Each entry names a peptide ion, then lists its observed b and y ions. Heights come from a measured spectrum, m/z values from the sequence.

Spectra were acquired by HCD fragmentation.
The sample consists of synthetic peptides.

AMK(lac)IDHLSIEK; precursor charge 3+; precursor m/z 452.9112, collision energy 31
147.113	875	y1+
203.085	117	b2+
276.155	208	y2+
295.181	108	y5++
316.160	334	b5++
363.711	27	y6++
384.689	29	b6++
389.239	64	y3+
403.201	62	b3+
476.271	467	y4+
477.766	169	y8++
516.285	25	b4+
577.824	999	y9++
589.356	66	y5+
631.312	131	b5+
643.345	399	y10++
726.414	64	y6+
768.371	97	b6+
841.441	206	y7+
954.525	103	y8+

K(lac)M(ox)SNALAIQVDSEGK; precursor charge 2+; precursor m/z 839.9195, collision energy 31
147.113	945	y1+
204.134	550	y2+
333.177	45	y3+
348.159	433	b2+
420.209	302	y4+
435.191	145	b3+
535.236	831	y5+
549.234	70	b4+
565.806	52	y11++
620.271	84	b5+
634.304	570	y6+
733.355	76	b6+
762.363	525	y7+
875.447	637	y8+
917.476	84	b8+
946.484	999	y9+
1045.535	169	b9+
1059.568	701	y10+
1130.605	185	y11+
1144.603	65	b10+
1244.648	311	y12+
1259.630	18	b11+
1331.680	554	y13+

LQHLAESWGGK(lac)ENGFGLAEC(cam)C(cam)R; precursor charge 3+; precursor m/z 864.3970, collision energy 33
175.119	668	y1+
242.150	261	b2+
379.209	781	b3+
433.186	71	y7++
492.293	438	b4+
563.330	555	b5+
692.373	533	b6+
779.405	308	b7+
790.379	94	b14++
965.484	263	b8+
1022.505	237	b9+
1079.527	205	b10+
1183.498	999	y10+
1279.643	219	b11+
1408.686	159	b12+

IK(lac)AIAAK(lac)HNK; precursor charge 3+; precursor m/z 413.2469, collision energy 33
147.113	330	y1+
199.611	43	y3++
261.156	292	y2+
299.669	59	y4++
314.207	409	b2+
335.188	115	y5++
370.706	273	y6++
385.245	697	b3+
398.215	663	y3+
427.248	112	y7++
462.767	146	y8++
562.825	86	y9++
598.331	322	y4+
669.368	393	y5+
740.405	999	y6+
853.489	270	y7+
924.526	185	y8+